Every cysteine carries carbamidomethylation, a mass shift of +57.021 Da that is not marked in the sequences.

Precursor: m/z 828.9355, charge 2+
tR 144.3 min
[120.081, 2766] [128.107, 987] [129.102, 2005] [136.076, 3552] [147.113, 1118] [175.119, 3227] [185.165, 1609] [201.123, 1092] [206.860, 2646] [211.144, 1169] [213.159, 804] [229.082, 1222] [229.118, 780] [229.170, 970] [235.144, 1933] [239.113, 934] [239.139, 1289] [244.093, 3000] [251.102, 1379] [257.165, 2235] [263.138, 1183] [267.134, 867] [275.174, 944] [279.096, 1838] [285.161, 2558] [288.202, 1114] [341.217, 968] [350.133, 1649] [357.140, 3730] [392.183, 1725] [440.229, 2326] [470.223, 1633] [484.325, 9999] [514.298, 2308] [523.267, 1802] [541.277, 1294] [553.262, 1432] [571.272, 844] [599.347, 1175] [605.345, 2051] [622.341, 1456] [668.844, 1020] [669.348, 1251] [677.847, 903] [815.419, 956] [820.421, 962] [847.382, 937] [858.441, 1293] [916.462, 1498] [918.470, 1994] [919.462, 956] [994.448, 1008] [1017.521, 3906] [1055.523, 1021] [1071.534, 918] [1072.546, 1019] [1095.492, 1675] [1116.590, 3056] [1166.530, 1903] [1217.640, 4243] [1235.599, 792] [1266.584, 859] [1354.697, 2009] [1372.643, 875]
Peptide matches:
  (ac)-IFHTVTTTDDPVIR - 0.99
Matched intensity: 48%; Measured neutral mass: 1655.856 Da; Stretches of unproven order: I1-F2, T8-D9, P11-V12
Identified fragments:
[120.081, 2766](F immonium) [128.107, 987](a1) [129.102, 2005](unknown) [136.076, 3552](unknown) [147.113, 1118](unknown) [175.119, 3227](y1) [185.165, 1609](int(VI-CO)) [201.123, 1092](int(TV)) [206.860, 2646](unknown) [211.144, 1169](unknown) [213.159, 804](int(VI)) [229.082, 1222](unknown) [229.118, 780](unknown) [229.170, 970](unknown) [235.144, 1933](unknown) [239.113, 934](int(HT)) [239.139, 1289](unknown) [244.093, 3000](unknown) [251.102, 1379](unknown) [257.165, 2235](unknown) [263.138, 1183](unknown) [267.134, 867](unknown) [275.174, 944](a2) [279.096, 1838](unknown) [285.161, 2558](b2-H2O) [288.202, 1114](y2) [341.217, 968](unknown) [350.133, 1649](unknown) [357.140, 3730](unknown) [392.183, 1725](unknown) [440.229, 2326](b3) [470.223, 1633](unknown) [484.325, 9999](y4) [514.298, 2308](unknown) [523.267, 1802](b4-H2O) [541.277, 1294](b4) [553.262, 1432](unknown) [571.272, 844](unknown) [599.347, 1175](y5) [605.345, 2051](unknown) [622.341, 1456](b5-H2O) [668.844, 1020](y12-H2O²⁺) [669.348, 1251](y12-H2O²⁺ iso1) [677.847, 903](y12²⁺) [815.419, 956](y7) [820.421, 962](prec-NH3²⁺) [847.382, 937](unknown) [858.441, 1293](unknown) [916.462, 1498](y8) [918.470, 1994](unknown) [919.462, 956](unknown) [994.448, 1008](unknown) [1017.521, 3906](y9) [1055.523, 1021](unknown) [1071.534, 918](unknown) [1072.546, 1019](unknown) [1095.492, 1675](unknown) [1116.590, 3056](y10) [1166.530, 1903](unknown) [1217.640, 4243](y11) [1235.599, 792](unknown) [1266.584, 859](unknown) [1354.697, 2009](y12) [1372.643, 875](unknown)

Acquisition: Sample source (organism): Homo sapiens. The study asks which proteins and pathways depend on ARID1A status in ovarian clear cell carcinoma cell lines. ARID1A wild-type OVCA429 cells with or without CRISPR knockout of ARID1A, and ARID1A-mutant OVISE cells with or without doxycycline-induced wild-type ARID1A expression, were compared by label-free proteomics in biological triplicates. Recorded for this sample: strain: OVISE; material: cultured cells; genotype: ARID1A mutant with tet-inducible wild-type ARID1A; treatment: vehicle (DMSO); time: 96 h; medium: RPMI 1640 with 10% fetal calf serum. Enzyme used for proteolysis: trypsin. The experiment used HCD for fragmentation.